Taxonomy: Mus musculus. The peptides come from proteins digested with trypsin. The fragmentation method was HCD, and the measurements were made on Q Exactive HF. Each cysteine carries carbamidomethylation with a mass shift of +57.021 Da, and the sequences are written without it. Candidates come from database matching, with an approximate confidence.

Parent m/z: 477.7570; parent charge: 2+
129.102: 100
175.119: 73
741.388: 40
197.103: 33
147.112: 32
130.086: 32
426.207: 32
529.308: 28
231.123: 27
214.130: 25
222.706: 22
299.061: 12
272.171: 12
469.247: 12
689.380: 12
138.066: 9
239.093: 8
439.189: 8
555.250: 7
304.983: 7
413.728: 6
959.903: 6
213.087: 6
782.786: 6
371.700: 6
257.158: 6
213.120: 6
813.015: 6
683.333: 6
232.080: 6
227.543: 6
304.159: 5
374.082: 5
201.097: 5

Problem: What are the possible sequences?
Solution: GRPDEKPR [firm, 99%]

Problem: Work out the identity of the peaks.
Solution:
175.12  y1 +R
272.17  y2 +P
529.31  y4 +EK
741.39  y6 +PD
214.13  b2 +GR
426.21  b4 +PD
555.25  b5 +E
197.10  b2-NH3
469.25  p-NH3^2+
213.09  internal-PD

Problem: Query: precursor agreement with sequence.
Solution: From the calculated m/z, 477.7594, an error of -5.1 ppm follows.